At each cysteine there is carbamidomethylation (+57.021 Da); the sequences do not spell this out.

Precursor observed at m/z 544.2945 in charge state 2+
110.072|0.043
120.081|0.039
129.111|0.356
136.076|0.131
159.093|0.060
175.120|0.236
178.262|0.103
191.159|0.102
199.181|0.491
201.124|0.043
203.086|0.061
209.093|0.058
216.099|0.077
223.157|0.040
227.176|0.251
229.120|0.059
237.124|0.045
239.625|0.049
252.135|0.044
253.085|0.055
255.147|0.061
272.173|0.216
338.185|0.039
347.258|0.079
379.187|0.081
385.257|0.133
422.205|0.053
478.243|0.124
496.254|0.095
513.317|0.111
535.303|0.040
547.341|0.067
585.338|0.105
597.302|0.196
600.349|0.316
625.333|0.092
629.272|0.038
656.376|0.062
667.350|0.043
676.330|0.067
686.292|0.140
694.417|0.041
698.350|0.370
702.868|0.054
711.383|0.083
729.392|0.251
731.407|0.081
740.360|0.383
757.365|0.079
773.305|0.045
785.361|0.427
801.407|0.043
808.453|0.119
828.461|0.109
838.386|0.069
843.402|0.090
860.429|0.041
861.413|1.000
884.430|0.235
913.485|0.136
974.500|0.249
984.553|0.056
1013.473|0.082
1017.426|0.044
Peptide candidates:
1. ILYTTGYTR [0.99]
PTMs: none | Chemical formula: C50H78N12O15 | Mass error: +3.2 ppm | Intensity explained: 39% | Bonds covered: 6 of 8 | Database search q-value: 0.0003 | Source protein: histidine kinase (RHE_CH01536, Q2K9Z7) | Precursor neutral mass: 1086.574 Da | Residues the ladder does not order: G6-T8
Explained peaks:
y7+	861.41
a2+	199.18
y6+	698.35
b2+	227.18
y8+	974.50
y1+	175.12
y5+	597.30
immonium Y	136.08
y4-H2O+	478.24
y4+	496.25
y7-H2O+	843.40
y3-NH3+	422.21
y4-H2O++	239.63

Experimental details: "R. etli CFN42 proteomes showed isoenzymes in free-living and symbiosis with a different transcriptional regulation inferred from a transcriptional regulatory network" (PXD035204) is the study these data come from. Sample: Rhizobium etli CFN 42. Proteins were cut into peptides with trypsin. MS instrument: LTQ | fragmentation: HCD.